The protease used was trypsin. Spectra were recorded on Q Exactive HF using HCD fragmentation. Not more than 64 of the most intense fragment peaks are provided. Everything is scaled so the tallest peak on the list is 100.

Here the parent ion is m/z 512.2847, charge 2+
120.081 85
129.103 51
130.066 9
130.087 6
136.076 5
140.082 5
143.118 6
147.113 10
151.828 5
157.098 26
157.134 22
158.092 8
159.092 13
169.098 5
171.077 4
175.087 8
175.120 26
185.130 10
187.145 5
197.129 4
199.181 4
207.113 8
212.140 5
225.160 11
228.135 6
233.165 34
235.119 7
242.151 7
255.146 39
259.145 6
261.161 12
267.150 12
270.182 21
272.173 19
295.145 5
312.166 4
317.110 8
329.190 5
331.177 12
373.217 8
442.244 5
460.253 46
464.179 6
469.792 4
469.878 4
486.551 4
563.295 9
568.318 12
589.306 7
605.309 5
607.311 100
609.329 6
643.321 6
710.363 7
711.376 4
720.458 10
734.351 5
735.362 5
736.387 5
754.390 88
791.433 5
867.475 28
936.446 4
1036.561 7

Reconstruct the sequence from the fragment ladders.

With m/z 512.2847 and charge 2+, the precursor has a neutral mass of 1022.555 Da.

y ions read from the C-terminal end; the starting point is water plus a proton (19.018):
y1 175.120: +156.102 = R
y2 272.173: +97.053 = P
y3 373.217: +101.044 = T
y4 460.253: +87.036 = S
y6 754.390: +294.137 = a mass that would fit F + F
y7 867.475: +113.085 = L/I
From: last y ion; to: whole peptide (MH+); difference: 156.09 = a gap that could be R, or G + V

The b ladder begins at 1.007 (a proton) and is read from the N-terminus:
b(n) 157.098: +156.091 = a gap that could be R, or G + V
b(n) 270.182: +113.084 = L/I

That gives [gap 156.091]L[gap 294.137]STPR; these steps do not settle the rest. L stands for leucine or isoleucine, which have the same mass.

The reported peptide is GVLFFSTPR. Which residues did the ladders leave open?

156.091 = GV (calculated 156.090)
294.137 = FF (calculated 294.137)
The peptide's calculated mass is 1022.555 Da.

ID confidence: near certain, 99%
Ions assigned:
120.081 imm(F)
129.103 a2
157.098 b2
158.092 y1-17
175.120 y1
233.165 int(LF-28)
255.146 y2-17
261.161 int(LF)
267.150 int(FF-28)
270.182 b3
272.173 y2
295.145 int(FF)
373.217 y3
442.244 y4-18
460.253 y4
589.306 y5-18
736.387 y6-18
754.390 y6
867.475 y7